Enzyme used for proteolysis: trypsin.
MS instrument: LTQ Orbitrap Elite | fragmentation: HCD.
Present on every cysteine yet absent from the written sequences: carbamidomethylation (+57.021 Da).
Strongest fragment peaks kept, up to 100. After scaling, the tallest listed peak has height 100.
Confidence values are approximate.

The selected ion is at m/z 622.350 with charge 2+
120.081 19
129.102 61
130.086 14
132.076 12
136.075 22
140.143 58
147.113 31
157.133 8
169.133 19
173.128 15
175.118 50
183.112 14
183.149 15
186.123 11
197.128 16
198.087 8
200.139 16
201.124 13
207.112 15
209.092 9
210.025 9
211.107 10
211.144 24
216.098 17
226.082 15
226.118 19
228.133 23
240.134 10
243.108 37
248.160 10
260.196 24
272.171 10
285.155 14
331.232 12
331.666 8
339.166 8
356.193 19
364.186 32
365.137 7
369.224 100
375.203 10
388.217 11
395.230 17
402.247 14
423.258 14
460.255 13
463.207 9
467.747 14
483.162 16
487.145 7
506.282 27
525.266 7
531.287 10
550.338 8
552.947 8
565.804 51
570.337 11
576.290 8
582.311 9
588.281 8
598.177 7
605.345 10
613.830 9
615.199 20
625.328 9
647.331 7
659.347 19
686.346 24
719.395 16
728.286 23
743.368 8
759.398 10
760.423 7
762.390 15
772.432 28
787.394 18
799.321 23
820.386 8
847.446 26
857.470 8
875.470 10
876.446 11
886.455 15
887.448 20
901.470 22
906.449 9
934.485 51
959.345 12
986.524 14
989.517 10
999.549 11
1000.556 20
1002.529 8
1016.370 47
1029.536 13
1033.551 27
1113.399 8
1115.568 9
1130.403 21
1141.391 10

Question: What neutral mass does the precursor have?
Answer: Multiplying (m/z − 1.00728) by 2 gives a neutral mass of 1242.685 Da.

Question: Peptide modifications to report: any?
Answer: None.

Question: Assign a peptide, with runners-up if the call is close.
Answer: LPVSQNVHPPR
Reliability: 99%

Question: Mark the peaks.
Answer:
  175.118 y1
  183.149 a2
  211.144 b2
  272.171 y2
  369.224 y3
  467.747 y8 2+
  506.282 y4
  565.804 y10 2+
  605.345 y5
  613.830 prec-NH3 2+
  625.328 internal PVSQNV
  719.395 y6
  847.446 y7
  875.470 b8
  934.485 y8
  1033.551 y9